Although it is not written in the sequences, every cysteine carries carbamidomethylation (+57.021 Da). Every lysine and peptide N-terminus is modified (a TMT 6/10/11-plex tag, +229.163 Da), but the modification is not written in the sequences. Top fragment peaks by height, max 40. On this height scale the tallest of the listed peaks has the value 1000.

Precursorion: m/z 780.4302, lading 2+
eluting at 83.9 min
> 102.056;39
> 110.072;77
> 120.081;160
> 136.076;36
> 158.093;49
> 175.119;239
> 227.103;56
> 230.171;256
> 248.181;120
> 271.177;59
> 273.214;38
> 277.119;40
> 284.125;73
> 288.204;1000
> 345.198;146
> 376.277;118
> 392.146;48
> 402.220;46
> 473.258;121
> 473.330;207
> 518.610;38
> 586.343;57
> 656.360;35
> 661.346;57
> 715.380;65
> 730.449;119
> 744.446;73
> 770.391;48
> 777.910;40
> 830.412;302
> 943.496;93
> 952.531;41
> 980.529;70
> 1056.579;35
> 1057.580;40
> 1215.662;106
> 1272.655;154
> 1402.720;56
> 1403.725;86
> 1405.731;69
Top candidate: DGAIEDIITDLR
Probability: 99%
Modifications: only the fixed ones
Molecular formula: C64[13C]4H115N16[15N]O24
Calculated monoisotopic mass: 1558.8405 Da
Mass error: +3.4 ppm
Matched intensity: 65%
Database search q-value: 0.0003
Measured neutral mass: 1558.846 Da
Stretches of unproven order: T9-D10
Fragment matches:
> 102.056;39 (imm E)
> 110.072;77 (none)
> 120.081;160 (none)
> 136.076;36 (none)
> 158.093;49 (y1-NH3)
> 175.119;239 (y1)
> 227.103;56 (none)
> 230.171;256 (whole tag)
> 248.181;120 (none)
> 271.177;59 (y2-NH3)
> 273.214;38 (none)
> 277.119;40 (none)
> 284.125;73 (none)
> 288.204;1000 (y2)
> 345.198;146 (b1)
> 376.277;118 (none)
> 392.146;48 (none)
> 402.220;46 (b2)
> 473.258;121 (b3)
> 473.330;207 (none)
> 518.610;38 (none)
> 586.343;57 (b4)
> 656.360;35 (none)
> 661.346;57 (none)
> 715.380;65 (b5)
> 730.449;119 (y6)
> 744.446;73 (none)
> 770.391;48 (none)
> 777.910;40 (none)
> 830.412;302 (b6)
> 943.496;93 (b7)
> 952.531;41 (none)
> 980.529;70 (none)
> 1056.579;35 (b8)
> 1057.580;40 (b8 isotope)
> 1215.662;106 (y11)
> 1272.655;154 (b10)
> 1402.720;56 (none)
> 1403.725;86 (none)
> 1405.731;69 (none)

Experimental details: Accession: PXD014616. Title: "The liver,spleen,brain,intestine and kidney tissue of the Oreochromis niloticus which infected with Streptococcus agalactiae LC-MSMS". The biological source of the sample is Oreochromis niloticus niloticus. The sample: fraction: 5. The digest was prepared with trypsin. Run on Q Exactive, fragmented with HCD.